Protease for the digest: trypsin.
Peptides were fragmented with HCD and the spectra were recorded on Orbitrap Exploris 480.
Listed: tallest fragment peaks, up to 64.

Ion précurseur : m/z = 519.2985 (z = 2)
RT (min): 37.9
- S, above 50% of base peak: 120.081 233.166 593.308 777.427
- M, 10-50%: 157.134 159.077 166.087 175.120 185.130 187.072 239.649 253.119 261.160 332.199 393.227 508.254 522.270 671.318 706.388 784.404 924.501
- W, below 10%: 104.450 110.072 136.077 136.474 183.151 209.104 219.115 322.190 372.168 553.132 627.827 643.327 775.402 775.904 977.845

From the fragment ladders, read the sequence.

Neutral mass 1036.582 Da (precursor m/z 519.2985, 2+).

y series, read from the C-terminus, starting from water plus a proton (19.018):
y1 175.120: +156.102 = R
y2 322.190: +147.070 = F
y3 393.227: +71.037 = A
y4 522.270: +129.043 = E
y5 593.308: +71.038 = A
y6 706.388: +113.080 = L/I
y7 777.427: +71.039 = A
y8 924.501: +147.074 = F
Delta (MH+ - last y): 113.09 = L/I

Stepping through the b ions from the N-terminus, beginning from a proton (1.007):
b2 261.160: +260.153 = perhaps F + L/I (order unknown)
b3 332.199: +71.039 = A

This spectrum was matched to LFAIAEAFR, which has a computed mass of 1036.571 Da. Caveat: nothing in these steps tells L from I.

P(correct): 90%
Fragment ions:
m/z 120.081: imm F
m/z 157.134: int(AI-CO)
m/z 175.120: y1
m/z 185.130: int(AI)
m/z 219.115: int(FA)
m/z 233.166: a2
m/z 261.160: b2
m/z 322.190: y2
m/z 332.199: b3
m/z 393.227: y3
m/z 522.270: y4
m/z 593.308: y5
m/z 706.388: y6
m/z 777.427: y7
m/z 924.501: y8